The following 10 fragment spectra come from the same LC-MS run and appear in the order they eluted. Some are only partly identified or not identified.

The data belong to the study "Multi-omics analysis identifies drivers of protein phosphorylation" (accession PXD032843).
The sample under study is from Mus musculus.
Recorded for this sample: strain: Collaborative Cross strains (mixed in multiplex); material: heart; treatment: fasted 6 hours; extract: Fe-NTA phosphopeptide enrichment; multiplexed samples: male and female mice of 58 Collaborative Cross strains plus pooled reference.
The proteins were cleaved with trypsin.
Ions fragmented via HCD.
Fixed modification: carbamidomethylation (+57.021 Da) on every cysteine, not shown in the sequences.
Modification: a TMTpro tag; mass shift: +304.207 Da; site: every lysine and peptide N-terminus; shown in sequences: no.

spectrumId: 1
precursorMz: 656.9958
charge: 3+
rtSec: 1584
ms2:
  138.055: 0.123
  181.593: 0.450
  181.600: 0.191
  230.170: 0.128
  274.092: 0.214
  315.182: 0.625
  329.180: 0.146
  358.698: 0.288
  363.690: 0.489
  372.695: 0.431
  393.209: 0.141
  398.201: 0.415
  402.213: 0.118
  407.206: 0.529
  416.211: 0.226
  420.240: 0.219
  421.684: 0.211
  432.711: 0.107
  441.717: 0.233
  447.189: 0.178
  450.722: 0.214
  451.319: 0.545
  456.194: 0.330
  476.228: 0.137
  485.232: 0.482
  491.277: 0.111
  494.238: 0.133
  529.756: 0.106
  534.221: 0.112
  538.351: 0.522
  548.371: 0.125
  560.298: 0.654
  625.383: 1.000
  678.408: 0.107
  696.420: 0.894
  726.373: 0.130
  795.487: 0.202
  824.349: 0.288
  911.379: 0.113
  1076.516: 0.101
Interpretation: DAS[Phospho]PSSSSAVASSK
P(correct): 99%
Source protein: Periphilin-1 (Pphln1, Q8K2H1)
Measured neutral mass: 1967.966 Da
Residues the ladder does not order: S3-A9
Ions assigned: 625.38 y3 | 696.42 y4 | 560.30 b3-H3PO4 | 451.32 y1 | 538.35 y2 | 824.35 b5-H2O | 420.24 b1 | 795.49 y5 | 329.18 internal SAVA | 911.38 b6-H2O | 491.28 b2 | 678.41 y4-H2O | 1076.52 b9-H3PO4

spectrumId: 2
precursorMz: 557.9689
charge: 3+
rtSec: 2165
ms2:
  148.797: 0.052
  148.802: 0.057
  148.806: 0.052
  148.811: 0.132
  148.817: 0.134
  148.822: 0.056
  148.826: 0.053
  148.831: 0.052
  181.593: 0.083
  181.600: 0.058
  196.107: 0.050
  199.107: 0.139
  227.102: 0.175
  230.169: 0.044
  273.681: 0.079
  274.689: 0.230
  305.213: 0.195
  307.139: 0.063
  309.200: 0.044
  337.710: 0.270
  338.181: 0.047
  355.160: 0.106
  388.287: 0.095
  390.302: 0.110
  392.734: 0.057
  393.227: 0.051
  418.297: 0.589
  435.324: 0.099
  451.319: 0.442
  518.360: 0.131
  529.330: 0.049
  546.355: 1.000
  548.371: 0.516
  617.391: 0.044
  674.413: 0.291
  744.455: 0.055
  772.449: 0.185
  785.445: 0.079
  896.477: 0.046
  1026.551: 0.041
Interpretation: LQPEQGS[Phospho]PK
P(correct): 99%
Source protein: Apoptotic chromatin condensation inducer in the nucleus (Acin1, Q9JIX8)
Measured neutral mass: 1670.885 Da
Residues the ladder does not order: P3-E4, Q5-S7
Ions assigned: 546.36 b2 | 418.30 b1 | 548.37 y2 | 451.32 y1 | 674.41 y4-H3PO4 | 337.71 y4-H3PO4^2 | 274.69 y2^2 | 305.21 cleaved tag | 772.45 b4 | 227.10 internal PE | 199.11 internal PE-CO | 518.36 a2 | 390.30 a1 | 355.16 internal QPE | 744.46 a4 | 529.33 b2-NH3 | 617.39 y3-H3PO4 | 309.20 y3-H3PO4^2 | 1026.55 b7-H3PO4

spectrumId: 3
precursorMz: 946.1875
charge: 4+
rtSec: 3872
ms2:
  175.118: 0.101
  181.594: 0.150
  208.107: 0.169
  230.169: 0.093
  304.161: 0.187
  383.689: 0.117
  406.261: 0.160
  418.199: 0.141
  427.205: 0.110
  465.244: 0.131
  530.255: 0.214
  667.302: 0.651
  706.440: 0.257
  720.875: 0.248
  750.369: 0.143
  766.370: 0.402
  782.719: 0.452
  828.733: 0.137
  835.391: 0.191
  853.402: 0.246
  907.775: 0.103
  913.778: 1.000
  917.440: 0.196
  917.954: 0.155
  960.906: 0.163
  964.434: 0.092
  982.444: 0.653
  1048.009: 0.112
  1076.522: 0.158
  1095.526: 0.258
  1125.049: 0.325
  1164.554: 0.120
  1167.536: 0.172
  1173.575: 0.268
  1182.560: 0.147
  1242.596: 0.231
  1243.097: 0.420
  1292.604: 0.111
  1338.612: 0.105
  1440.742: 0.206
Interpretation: CSDVSELSSS[Phospho]PPGPYHQEPYMSKPEER
P(correct): 85%
Other candidates: CSDVSELSS[Phospho]SPPGPYHQEPYMSKPEER [10%]
Localization is not certain.
Source protein: 5'-AMP-activated protein kinase subunit beta-1 (Prkab1, Q9R078)
Measured neutral mass: 3780.721 Da
Residues the ladder does not order: S2-D3, S9-S10, P14-Y15, H16-E18, P19-K23, P24-E25
Ions assigned for the first candidate: 982.44 b6 | 667.30 b3 | 782.72 y17^3 | 766.37 b4 | 1125.05 y16^2 | 1173.58 y17^2 | 1095.53 b7 | 720.88 y9^2 | 853.40 b5 | 530.26 y4 | 1440.74 y9 | 835.39 b5-H2O | 304.16 y2 | 1076.52 y15^2 | 917.95 y12^2 | 1182.56 b8 | 750.37 y16^3 | 465.24 b1 | 1164.55 b8-H2O | 1048.01 y14^2 | 1338.61 b10-H3PO4 | 175.12 y1 | 964.43 b6-H2O

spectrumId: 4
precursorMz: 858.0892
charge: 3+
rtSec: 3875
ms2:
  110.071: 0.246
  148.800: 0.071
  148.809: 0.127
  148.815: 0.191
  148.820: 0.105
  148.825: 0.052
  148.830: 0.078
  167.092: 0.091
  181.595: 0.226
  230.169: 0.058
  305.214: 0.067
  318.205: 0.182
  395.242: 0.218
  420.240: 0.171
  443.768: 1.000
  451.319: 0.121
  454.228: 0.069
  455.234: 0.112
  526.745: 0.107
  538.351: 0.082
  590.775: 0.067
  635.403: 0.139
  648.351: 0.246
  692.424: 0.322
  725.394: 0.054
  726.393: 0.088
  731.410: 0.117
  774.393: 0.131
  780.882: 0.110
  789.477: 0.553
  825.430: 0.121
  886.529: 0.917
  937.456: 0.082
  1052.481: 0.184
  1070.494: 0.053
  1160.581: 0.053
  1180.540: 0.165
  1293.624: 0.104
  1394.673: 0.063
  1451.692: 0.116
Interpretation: DLDGS[Phospho]YDQLTGHPPGPSK
P(correct): 99%
Source protein: A-type potassium channel modulatory protein KCNIP2 (Kcnip2, Q9JJ69)
Measured neutral mass: 2571.246 Da
Residues the ladder does not order: L2-D3, G4-H12
Ions assigned: 443.77 y6^2 | 886.53 y6 | 789.48 y5 | 692.42 y4 | 110.07 H immonium | 648.35 b3 | 395.24 y5^2 | 1052.48 b7-H3PO4 | 318.21 y3^2 | 420.24 b1 | 1180.54 b8-H3PO4 | 635.40 y3 | 774.39 b5-H3PO4 | 825.43 prec-H3PO4^3 | 451.32 y1 | 1451.69 b11-H3PO4 | 1293.62 b9-H3PO4 | 538.35 y2 | 937.46 b6-H3PO4 | 305.21 cleaved tag | 1394.67 b10-H3PO4

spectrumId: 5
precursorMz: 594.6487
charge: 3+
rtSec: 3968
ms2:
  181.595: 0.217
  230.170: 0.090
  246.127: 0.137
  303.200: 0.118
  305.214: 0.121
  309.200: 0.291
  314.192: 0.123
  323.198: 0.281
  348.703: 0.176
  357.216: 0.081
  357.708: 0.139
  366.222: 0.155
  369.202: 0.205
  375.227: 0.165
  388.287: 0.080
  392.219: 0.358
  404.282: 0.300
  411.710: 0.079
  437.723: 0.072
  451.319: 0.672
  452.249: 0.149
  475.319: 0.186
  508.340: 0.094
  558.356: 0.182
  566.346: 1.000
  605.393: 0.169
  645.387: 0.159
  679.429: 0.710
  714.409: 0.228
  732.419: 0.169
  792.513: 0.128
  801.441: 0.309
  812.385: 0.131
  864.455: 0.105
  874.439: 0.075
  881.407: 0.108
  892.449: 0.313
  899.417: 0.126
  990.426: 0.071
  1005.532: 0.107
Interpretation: VAT[Phospho]SSCIIDK
P(correct): 85%
Other candidates: VATS[Phospho]SCIIDK [10%]
Localization is not certain.
Source protein: Sphingosine 1-phosphate receptor 3 (S1pr3, Q9Z0U9)
Measured neutral mass: 1780.924 Da
Residues the ladder does not order: T3-C6
Ions assigned for the first candidate: 566.35 y2 | 679.43 y3 | 451.32 y1 | 892.45 b6-H3PO4 | 404.28 b1 | 475.32 b2 | 558.36 b3-H3PO4 | 732.42 b5-H3PO4 | 645.39 b4-H3PO4 | 812.39 b5-H2O | 792.51 y4 | 305.21 cleaved tag | 1005.53 b7-H3PO4 | 990.43 b6

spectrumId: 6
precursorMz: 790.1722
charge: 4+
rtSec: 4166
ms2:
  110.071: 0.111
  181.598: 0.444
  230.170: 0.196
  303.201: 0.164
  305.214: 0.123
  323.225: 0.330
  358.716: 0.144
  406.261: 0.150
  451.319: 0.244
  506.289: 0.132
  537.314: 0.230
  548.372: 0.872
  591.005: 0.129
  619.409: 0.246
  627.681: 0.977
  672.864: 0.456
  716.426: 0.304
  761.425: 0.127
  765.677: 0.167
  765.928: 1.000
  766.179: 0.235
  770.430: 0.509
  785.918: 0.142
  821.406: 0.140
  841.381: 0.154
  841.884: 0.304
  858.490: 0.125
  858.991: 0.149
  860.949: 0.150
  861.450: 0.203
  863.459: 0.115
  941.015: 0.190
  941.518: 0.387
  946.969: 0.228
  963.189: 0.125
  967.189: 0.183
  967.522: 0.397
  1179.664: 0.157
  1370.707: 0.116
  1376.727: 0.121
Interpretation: NSPLPYRPDSRPLT[Phospho]PTYAQAPK
P(correct): 65%
Other candidates: NSPLPYRPDS[Phospho]RPLTPTYAQAPK [20%]
Localization is not certain.
Source protein: Actin-binding LIM protein 1 (Ablim1, Q8K4G5)
Measured neutral mass: 3156.660 Da
Ions assigned for the first candidate: 548.37 y2 | 672.86 b9^2 | 941.52 b14-H3PO4^2 iso1 | 716.43 b4 | 619.41 y3 | 451.32 y1 | 941.02 b14-H3PO4^2 | 765.68 prec-H3PO4^4 | 1179.66 y8 | 858.99 y13-H3PO4^2 iso1 | 785.92 y11^2 | 506.29 b2 | 858.49 y13-H3PO4^2 | 305.21 cleaved tag

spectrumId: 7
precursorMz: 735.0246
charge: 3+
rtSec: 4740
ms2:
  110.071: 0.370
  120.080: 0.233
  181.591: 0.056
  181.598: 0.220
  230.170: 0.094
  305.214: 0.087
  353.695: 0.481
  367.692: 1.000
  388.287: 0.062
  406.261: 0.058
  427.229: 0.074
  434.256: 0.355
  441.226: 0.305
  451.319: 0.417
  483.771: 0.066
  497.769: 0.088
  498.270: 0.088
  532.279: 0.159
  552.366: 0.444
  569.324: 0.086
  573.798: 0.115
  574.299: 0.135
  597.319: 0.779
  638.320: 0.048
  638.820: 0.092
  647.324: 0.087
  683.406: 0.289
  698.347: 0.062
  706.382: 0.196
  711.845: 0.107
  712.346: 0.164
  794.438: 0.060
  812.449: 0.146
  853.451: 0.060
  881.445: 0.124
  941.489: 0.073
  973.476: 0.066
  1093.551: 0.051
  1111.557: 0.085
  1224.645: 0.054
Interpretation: EYHFIS[Phospho]TEEMTK
P(correct): 95%
Source protein: 55 kDa erythrocyte membrane protein (Mpp1, P70290)
Measured neutral mass: 2202.052 Da
Residues the ladder does not order: S6-T7
Ions assigned: 367.69 b3^2 | 597.32 b2 | 552.37 y2 | 451.32 y1 | 110.07 H immonium | 434.26 b1 | 441.23 b4^2 | 683.41 y3 | 120.08 F immonium | 706.38 a3 | 712.35 b9-H3PO4^2 iso1 | 532.28 b6-H3PO4^2 | 812.45 y4 | 881.45 b4 | 711.85 b9-H3PO4^2 | 498.27 b5^2 iso1 | 497.77 b5^2 | 305.21 cleaved tag | 647.32 b8-H3PO4^2 | 569.32 a2 | 1111.56 y7-H3PO4 | 941.49 y5 | 794.44 y4-H2O | 853.45 a4 | 406.26 a1 | 1224.65 y8-H3PO4

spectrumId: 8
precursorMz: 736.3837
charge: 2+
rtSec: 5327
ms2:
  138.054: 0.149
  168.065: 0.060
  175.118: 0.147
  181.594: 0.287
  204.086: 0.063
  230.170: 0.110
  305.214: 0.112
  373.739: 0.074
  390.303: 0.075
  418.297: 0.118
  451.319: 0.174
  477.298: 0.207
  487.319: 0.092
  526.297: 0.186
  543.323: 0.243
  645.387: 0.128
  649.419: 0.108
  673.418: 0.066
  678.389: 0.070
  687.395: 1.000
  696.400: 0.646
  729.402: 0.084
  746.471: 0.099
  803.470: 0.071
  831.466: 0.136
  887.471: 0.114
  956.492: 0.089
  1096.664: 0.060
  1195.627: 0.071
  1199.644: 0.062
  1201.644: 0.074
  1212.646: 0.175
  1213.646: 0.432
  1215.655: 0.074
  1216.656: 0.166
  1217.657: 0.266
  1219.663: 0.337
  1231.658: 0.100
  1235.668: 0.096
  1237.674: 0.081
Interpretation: LS[Phospho]SAWPGTLR
P(correct): 98%
Source protein: Heat shock protein beta-8 (Hspb8, Q9JK92)
Measured neutral mass: 1470.753 Da
Residues the ladder does not order: S3-A4, P6-L9
Ions assigned: 687.40 prec-H3PO4^2 | 543.32 y5 | 526.30 y5-NH3 | 175.12 y1 | 831.47 b5-H3PO4 | 645.39 b4-H3PO4 | 418.30 b1 | 887.47 y8 | 305.21 cleaved tag | 487.32 b2-H3PO4 | 956.49 y9-H3PO4 | 729.40 y6 | 390.30 a1

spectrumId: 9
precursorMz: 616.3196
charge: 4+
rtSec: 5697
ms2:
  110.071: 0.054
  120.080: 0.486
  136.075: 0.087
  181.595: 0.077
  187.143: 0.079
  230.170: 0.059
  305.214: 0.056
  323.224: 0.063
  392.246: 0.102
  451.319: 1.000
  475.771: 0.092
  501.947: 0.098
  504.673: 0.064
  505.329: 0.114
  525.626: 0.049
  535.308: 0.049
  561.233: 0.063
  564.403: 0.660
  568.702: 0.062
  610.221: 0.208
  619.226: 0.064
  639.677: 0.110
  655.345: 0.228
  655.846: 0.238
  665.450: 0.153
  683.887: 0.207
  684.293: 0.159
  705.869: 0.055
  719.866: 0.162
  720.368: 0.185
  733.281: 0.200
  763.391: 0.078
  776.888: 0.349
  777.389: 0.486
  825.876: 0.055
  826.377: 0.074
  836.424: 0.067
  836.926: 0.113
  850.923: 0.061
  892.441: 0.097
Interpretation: SIYGS[Phospho]RFPDENFTLK
P(correct): 99%
Source protein: Peptidyl-prolyl cis-trans isomerase F, mitochondrial (Ppif, Q99KR7)
Measured neutral mass: 2461.249 Da
Residues the ladder does not order: Y3-N11
Ions assigned: 451.32 y1 | 564.40 y2 | 777.39 b11-H3PO4^2 iso1 | 120.08 F immonium | 776.89 b11-H3PO4^2 | 655.85 b9-H3PO4^2 iso1 | 655.35 b9-H3PO4^2 | 720.37 b10-H3PO4^2 iso1 | 719.87 b10-H3PO4^2 | 665.45 y3 | 505.33 b2 | 392.25 b1 | 475.77 b6-H3PO4^2 | 136.08 Y immonium | 826.38 b11^2 iso1 | 305.21 cleaved tag | 825.88 b11^2

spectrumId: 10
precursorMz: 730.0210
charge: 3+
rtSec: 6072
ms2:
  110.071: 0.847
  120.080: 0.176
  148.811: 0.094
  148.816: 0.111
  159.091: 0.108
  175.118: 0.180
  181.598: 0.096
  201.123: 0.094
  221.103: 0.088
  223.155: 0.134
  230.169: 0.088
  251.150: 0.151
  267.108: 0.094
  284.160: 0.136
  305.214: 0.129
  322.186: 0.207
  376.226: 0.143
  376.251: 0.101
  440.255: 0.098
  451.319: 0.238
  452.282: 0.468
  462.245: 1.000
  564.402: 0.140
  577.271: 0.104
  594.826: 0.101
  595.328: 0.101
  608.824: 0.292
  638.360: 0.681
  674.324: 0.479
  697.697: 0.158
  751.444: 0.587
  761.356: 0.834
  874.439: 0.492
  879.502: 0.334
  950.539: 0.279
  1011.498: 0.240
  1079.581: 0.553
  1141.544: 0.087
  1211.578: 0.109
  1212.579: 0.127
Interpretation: FWLQAEHLSPDAS[Phospho]FR
P(correct): 99%
Source protein: Myomesin 2 (Myom2, Q14BI5)
Measured neutral mass: 2187.041 Da
Residues the ladder does not order: L8-S13
Ions assigned: 462.25 y4-H3PO4 | 110.07 H immonium | 761.36 y7-H3PO4 | 638.36 b2 | 751.44 b3 | 1079.58 b6 | 874.44 y8-H3PO4 | 674.32 y6-H3PO4 | 452.28 b1 | 879.50 b4 | 608.82 b7^2 | 950.54 b5 | 1011.50 y9-H3PO4 | 322.19 y2 | 175.12 y1 | 120.08 F immonium | 251.15 internal HL | 223.16 internal HL-CO | 305.21 cleaved tag | 1212.58 y11-H3PO4 iso1 | 1211.58 y11-H3PO4 | 159.09 W immonium | 577.27 y5-H3PO4 | 201.12 internal LS | 267.11 internal EH